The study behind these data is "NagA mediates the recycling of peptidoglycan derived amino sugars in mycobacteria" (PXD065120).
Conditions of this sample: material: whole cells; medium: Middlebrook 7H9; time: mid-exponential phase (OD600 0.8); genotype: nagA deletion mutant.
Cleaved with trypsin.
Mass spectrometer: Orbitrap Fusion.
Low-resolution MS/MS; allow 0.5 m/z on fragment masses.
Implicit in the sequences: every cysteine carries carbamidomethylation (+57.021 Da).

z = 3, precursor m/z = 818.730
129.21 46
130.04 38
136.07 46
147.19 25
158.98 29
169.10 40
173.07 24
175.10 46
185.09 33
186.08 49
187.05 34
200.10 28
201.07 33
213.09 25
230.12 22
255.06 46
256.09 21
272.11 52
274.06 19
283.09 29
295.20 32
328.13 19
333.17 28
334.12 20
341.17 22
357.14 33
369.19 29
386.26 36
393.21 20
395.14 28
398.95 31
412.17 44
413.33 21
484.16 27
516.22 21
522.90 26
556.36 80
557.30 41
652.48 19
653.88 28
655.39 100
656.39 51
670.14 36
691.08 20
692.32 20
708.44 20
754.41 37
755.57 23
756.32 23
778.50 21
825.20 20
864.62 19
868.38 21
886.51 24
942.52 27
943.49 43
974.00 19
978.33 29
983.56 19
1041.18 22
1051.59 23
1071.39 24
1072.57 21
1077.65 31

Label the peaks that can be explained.
175.10 -> y1 +R, 272.11 -> y2 +P, 386.26 -> y3 +N, 556.36 -> y5 +GI, 655.39 -> y6 +V, 754.41 -> y7 +V, 942.52 -> y9 +GM, 186.08 -> b2 +GQ, 333.17 -> b3 +F, 708.44 -> b6 +FVE, 369.19 -> y3-NH3, 169.10 -> b2-NH3, 136.07 -> immonium Y, 656.39 -> y6 isotope, 755.57 -> y7 isotope

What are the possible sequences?
1) GQFFVEPGQETYEGMVVGINPR [0.99]

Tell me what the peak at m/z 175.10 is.
m/z 175.10, ion y1, the last residue (R), charge 1+.

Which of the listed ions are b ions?
b2, b3 and b6.

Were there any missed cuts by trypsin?
Zero missed sites.

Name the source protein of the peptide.
Large ribosomal subunit assembly factor BipA (typA, I7G6X1), residues 533 to 554.